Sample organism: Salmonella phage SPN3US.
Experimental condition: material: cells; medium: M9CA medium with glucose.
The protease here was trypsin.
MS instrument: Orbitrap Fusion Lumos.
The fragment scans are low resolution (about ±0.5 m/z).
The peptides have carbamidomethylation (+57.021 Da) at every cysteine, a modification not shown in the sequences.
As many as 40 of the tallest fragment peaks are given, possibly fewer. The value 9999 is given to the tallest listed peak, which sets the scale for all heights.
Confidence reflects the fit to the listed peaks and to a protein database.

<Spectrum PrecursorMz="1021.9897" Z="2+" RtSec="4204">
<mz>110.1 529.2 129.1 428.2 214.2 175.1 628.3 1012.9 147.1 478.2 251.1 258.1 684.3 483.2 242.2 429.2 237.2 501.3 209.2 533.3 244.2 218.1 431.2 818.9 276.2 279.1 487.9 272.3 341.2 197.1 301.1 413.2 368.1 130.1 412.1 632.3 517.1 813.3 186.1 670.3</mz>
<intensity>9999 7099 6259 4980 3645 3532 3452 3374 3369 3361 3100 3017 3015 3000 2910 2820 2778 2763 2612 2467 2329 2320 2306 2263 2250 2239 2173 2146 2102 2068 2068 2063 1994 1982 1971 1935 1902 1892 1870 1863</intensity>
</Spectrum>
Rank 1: DYIHVMDLADGHVVAMEK (near certain, 99%)
Modifications: none
Formula: C89H139N23O28S2
Backbone bonds with an ion: 9 of 17
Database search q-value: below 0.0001
Neutral mass: 2041.965 Da
Order not shown by the fragments: D1-Y2, I3-H4, M6-G11
Peak labels: 110.1 (imm H), 129.1 (y1-H2O), 147.1 (y1), 251.1 (a2), 258.1 (y2-H2O), 276.2 (y2), 279.1 (b2), 478.2 (y4), 501.3 (a4), 529.2 (b4), 628.3 (b5), 684.3 (b12++), 813.3 (y7), 818.9 (b15++), 1012.9 (prec-H2O++)